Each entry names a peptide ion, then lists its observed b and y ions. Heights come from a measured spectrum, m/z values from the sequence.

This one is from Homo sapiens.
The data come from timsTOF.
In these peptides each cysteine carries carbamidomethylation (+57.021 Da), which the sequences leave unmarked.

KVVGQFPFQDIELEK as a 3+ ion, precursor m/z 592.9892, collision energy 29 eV
```
512.319 ... 46 <b5+>
559.790 ... 53 <y9++>
631.366 ... 58 <y5+>
659.388 ... 41 <b6+>
725.864 ... 100 <y12++>
746.393 ... 16 <y6+>
756.440 ... 22 <b7+>
874.452 ... 44 <y7+>
1021.520 ... 41 <y8+>
```

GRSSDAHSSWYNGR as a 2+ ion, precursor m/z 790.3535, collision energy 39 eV
```
695.326 ... 100 <y5+>
782.358 ... 61 <y6+>
869.390 ... 64 <y7+>
1006.449 ... 53 <y8+>
1071.460 ... 36 <b10+>
```

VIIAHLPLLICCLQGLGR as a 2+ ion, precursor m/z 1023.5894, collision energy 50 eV
```
647.424 ... 94 <b6+>
803.419 ... 100 <y7+>
963.450 ... 53 <y8+>
1399.755 ... 87 <y12+>
1512.839 ... 49 <y13+>
```

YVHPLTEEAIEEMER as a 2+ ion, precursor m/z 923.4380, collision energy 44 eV
```
400.198 ... 100 <b3+>
435.202 ... 37 <y3+>
497.251 ... 37 <b4+>
693.287 ... 63 <y5+>
711.382 ... 35 <b6+>
806.371 ... 61 <y6+>
840.425 ... 46 <b7+>
1006.451 ... 35 <y8+>
1040.505 ... 65 <b9+>
1236.541 ... 37 <y10+>
1446.678 ... 37 <y12+>
```

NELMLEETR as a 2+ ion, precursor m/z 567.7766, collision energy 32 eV
```
357.177 ... 57 <b3+>
405.209 ... 76 <y3+>
534.252 ... 53 <y4+>
647.336 ... 70 <y5+>
778.376 ... 100 <y6+>
891.460 ... 61 <y7+>
1020.503 ... 21 <y8+>
```